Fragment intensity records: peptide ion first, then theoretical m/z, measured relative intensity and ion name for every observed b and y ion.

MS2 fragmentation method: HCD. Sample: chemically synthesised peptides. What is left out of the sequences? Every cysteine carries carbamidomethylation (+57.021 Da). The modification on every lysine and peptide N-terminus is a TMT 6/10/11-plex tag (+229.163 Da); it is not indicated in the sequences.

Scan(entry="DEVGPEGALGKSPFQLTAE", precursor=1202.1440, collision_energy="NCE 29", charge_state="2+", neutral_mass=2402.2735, peaks=[
    (219.098, 20, "y2"),
    (320.145, 20, "y3"),
    (345.197, 430, "b1"),
    (433.229, 10, "y4"),
    (474.240, 450, "b2"),
    (561.288, 40, "y5"),
    (573.308, 670, "b3"),
    (630.330, 330, "b4"),
    (727.382, 40, "b5"),
    (756.427, 280, "b11^2"),
    (799.943, 390, "b12^2"),
    (805.409, 160, "y7"),
    (848.470, 20, "b13^2"),
    (856.425, 330, "b6"),
    (887.483, 30, "y15^2"),
    (892.441, 120, "y8"),
    (913.446, 70, "b7"),
    (915.994, 40, "y16^2"),
    (922.004, 310, "b14^2"),
    (965.528, 20, "y17^2"),
    (984.484, 210, "b8"),
    (986.033, 980, "b15^2"),
    (1042.575, 1000, "b16^2"),
    (1093.099, 720, "b17^2"),
    (1097.568, 250, "b9"),
    (1128.617, 670, "b18^2"),
    (1154.589, 60, "b10"),
    (1249.699, 40, "y9"),
    (1306.720, 200, "y10"),
    (1419.804, 80, "y11"),
    (1511.847, 110, "b11"),
    (1547.863, 120, "y13"),
    (1598.879, 90, "b12"),
    (1773.958, 50, "y15"),
    (1830.980, 100, "y16"),
    (1843.000, 10, "b14"),
    (1930.048, 30, "y17")
])

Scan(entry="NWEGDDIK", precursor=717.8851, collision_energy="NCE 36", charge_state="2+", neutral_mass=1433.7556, peaks=[
    (344.213, 620, "b1"),
    (376.276, 520, "y1"),
    (489.360, 1000, "y2"),
    (530.292, 240, "b2"),
    (604.387, 470, "y3"),
    (659.335, 410, "b3"),
    (716.357, 80, "b4"),
    (719.414, 50, "y4"),
    (776.435, 430, "y5"),
    (831.383, 440, "b5"),
    (905.478, 230, "y6"),
    (946.410, 880, "b6"),
    (1059.495, 180, "b7"),
    (1091.557, 260, "y7")
])

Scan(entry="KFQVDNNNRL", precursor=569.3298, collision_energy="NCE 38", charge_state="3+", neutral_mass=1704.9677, peaks=[
    (132.102, 100, "y1"),
    (288.203, 60, "y2"),
    (294.218, 240, "b1^2"),
    (367.752, 210, "b2^2"),
    (402.246, 40, "y3"),
    (431.781, 740, "b3^2"),
    (481.315, 200, "b4^2"),
    (516.289, 110, "y4"),
    (538.829, 1000, "b5^2"),
    (587.428, 70, "b1"),
    (595.850, 250, "b6^2"),
    (630.332, 710, "y5"),
    (652.872, 250, "b7^2"),
    (709.893, 270, "b8^2"),
    (745.359, 220, "y6"),
    (844.427, 210, "y7"),
    (972.486, 100, "y8"),
    (1119.554, 100, "y9")
])

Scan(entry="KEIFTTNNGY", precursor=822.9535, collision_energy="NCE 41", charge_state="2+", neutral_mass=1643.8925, peaks=[
    (182.081, 141, "y1"),
    (239.103, 109, "y2"),
    (539.339, 516, "b5^2"),
    (587.428, 484, "b1"),
    (589.863, 187, "b6^2"),
    (646.884, 234, "b7^2"),
    (703.906, 78, "b8^2"),
    (716.471, 1000, "b2"),
    (829.555, 437, "b3"),
    (976.623, 328, "b4"),
    (1077.671, 94, "b5"),
    (1178.719, 31, "b6"),
    (1292.761, 47, "b7")
])

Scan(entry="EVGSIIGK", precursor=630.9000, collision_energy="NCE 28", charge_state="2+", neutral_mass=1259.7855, peaks=[
    (359.213, 1000, "b1"),
    (376.276, 200, "y1"),
    (433.297, 720, "y2"),
    (458.281, 620, "b2"),
    (515.303, 200, "b3"),
    (546.381, 680, "y3"),
    (602.335, 340, "b4"),
    (659.465, 240, "y4"),
    (715.419, 470, "b5"),
    (746.497, 160, "y5"),
    (803.519, 560, "y6"),
    (828.503, 350, "b6"),
    (885.524, 80, "b7"),
    (902.587, 430, "y7")
])

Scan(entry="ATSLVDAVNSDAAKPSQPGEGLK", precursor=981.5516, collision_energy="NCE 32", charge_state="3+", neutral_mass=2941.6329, peaks=[
    (301.207, 140, "b1"),
    (376.276, 250, "y1"),
    (402.255, 80, "b2"),
    (415.253, 20, "y6^2"),
    (489.287, 110, "b3"),
    (489.360, 40, "y2"),
    (546.381, 190, "y3"),
    (571.324, 40, "y9^2"),
    (602.371, 170, "b4"),
    (675.424, 20, "y4"),
    (701.440, 160, "b5"),
    (732.445, 40, "y5"),
    (749.953, 160, "y10^2"),
    (785.472, 110, "y11^2"),
    (816.466, 410, "b6"),
    (820.990, 590, "y12^2"),
    (829.498, 640, "y6"),
    (878.504, 60, "y13^2"),
    (887.504, 350, "b7"),
    (901.507, 1000, "b14^2"),
    (922.020, 70, "y14^2"),
    (950.033, 100, "b15^2"),
    (957.557, 50, "y7"),
    (979.041, 110, "y15^2"),
    (986.572, 180, "b8"),
    (993.549, 70, "b16^2"),
    (1028.576, 70, "y16^2"),
    (1044.589, 60, "y8"),
    (1057.578, 280, "b17^2"),
    (1064.094, 260, "y17^2"),
    (1100.615, 70, "b9"),
    (1121.608, 130, "y18^2"),
    (1134.615, 20, "b19^2"),
    (1141.641, 770, "y9"),
    (1171.142, 90, "y19^2"),
    (1187.647, 20, "b10"),
    (1199.137, 90, "b20^2"),
    (1227.647, 70, "b21^2"),
    (1271.200, 40, "y21^2"),
    (1284.189, 50, "b22^2"),
    (1302.674, 230, "b11"),
    (1321.724, 70, "y22^2"),
    (1373.711, 50, "b12"),
    (1444.748, 60, "b13"),
    (1498.899, 30, "y10"),
    (1640.974, 20, "y12"),
    (1802.006, 30, "b14")
])

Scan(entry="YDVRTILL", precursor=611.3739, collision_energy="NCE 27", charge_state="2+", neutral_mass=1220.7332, peaks=[
    (132.102, 10, "y1"),
    (245.186, 90, "y2"),
    (382.219, 60, "b4^2"),
    (393.234, 30, "b1"),
    (432.742, 40, "b5^2"),
    (489.285, 140, "b6^2"),
    (508.260, 1000, "b2"),
    (545.827, 350, "b7^2"),
    (615.419, 10, "y5"),
    (714.487, 770, "y6"),
    (829.514, 30, "y7")
])

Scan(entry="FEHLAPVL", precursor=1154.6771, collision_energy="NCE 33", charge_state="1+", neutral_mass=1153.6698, peaks=[
    (328.223, 20, "y3"),
    (377.239, 100, "b1"),
    (399.260, 20, "y4"),
    (506.281, 380, "b2"),
    (643.340, 930, "b3"),
    (649.403, 40, "y6"),
    (756.424, 970, "b4"),
    (778.446, 10, "y7"),
    (827.461, 1000, "b5"),
    (924.514, 90, "b6"),
    (1023.582, 110, "b7")
])

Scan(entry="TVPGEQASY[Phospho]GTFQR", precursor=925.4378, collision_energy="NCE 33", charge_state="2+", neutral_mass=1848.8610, peaks=[
    (175.119, 140, "y1"),
    (303.178, 40, "y2"),
    (331.218, 510, "b1"),
    (430.286, 1000, "b2"),
    (450.246, 40, "y3"),
    (551.294, 20, "y4"),
    (584.361, 30, "b4"),
    (608.315, 30, "y5"),
    (710.798, 140, "y12^2"),
    (713.403, 120, "b5"),
    (760.332, 40, "y13^2"),
    (841.462, 80, "b6"),
    (851.345, 20, "y6"),
    (912.499, 80, "b7"),
    (938.377, 50, "y7"),
    (999.531, 30, "b8"),
    (1009.414, 60, "y8"),
    (1137.472, 10, "y9"),
    (1242.561, 20, "b9"),
    (1266.515, 20, "y10"),
    (1299.582, 10, "b10"),
    (1400.630, 20, "b11"),
    (1420.589, 560, "y12"),
    (1519.658, 50, "y13"),
    (1675.757, 50, "b13")
])

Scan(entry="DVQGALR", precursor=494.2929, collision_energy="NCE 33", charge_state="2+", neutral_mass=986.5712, peaks=[
    (175.119, 1000, "y1"),
    (288.203, 40, "y2"),
    (345.197, 410, "b1"),
    (359.240, 30, "y3"),
    (416.262, 130, "y4"),
    (444.266, 150, "b2"),
    (544.320, 130, "y5"),
    (572.324, 200, "b3"),
    (629.346, 360, "b4"),
    (643.389, 480, "y6"),
    (700.383, 810, "b5"),
    (813.467, 310, "b6")
])

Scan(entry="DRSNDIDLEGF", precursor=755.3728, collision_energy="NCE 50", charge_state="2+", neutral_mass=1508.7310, peaks=[
    (166.086, 590, "y1"),
    (223.108, 140, "y2"),
    (345.197, 290, "b1"),
    (409.204, 1000, "b5^2"),
    (465.746, 40, "b6^2"),
    (501.298, 30, "b2"),
    (523.259, 200, "b7^2"),
    (588.330, 30, "b3"),
    (702.373, 40, "b4"),
    (817.400, 130, "b5"),
    (930.484, 10, "b6"),
    (1045.511, 40, "b7")
])

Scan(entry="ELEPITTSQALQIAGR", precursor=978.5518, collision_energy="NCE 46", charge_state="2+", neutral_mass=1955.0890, peaks=[
    (175.119, 160, "y1"),
    (232.140, 50, "y2"),
    (303.178, 70, "y3"),
    (359.213, 1000, "b1"),
    (416.262, 50, "y4"),
    (472.297, 300, "b2"),
    (544.320, 30, "y5"),
    (601.339, 470, "b3"),
    (657.404, 40, "y6"),
    (698.392, 120, "b4"),
    (728.441, 40, "y7"),
    (811.476, 140, "b5"),
    (856.500, 10, "y8"),
    (912.524, 40, "b6"),
    (943.532, 30, "y9"),
    (1044.580, 20, "y10"),
    (1145.627, 30, "y11"),
    (1355.764, 60, "y13")
])

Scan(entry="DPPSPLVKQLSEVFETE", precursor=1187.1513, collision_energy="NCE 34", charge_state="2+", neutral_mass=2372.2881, peaks=[
    (249.108, 30, "y2"),
    (345.197, 1000, "b1"),
    (378.151, 10, "y3"),
    (442.250, 50, "b2"),
    (626.335, 80, "b4"),
    (646.903, 70, "b8^2"),
    (710.932, 90, "b9^2"),
    (767.474, 100, "b10^2"),
    (810.990, 80, "b11^2"),
    (836.472, 30, "b6"),
    (875.511, 360, "b12^2"),
    (925.045, 270, "b13^2"),
    (935.540, 40, "b7"),
    (966.530, 10, "y15^2"),
    (998.580, 170, "b14^2"),
    (1015.056, 210, "y16^2"),
    (1063.101, 190, "b15^2"),
    (1113.625, 60, "b16^2"),
    (1438.763, 30, "y10"),
    (1747.968, 30, "y13")
])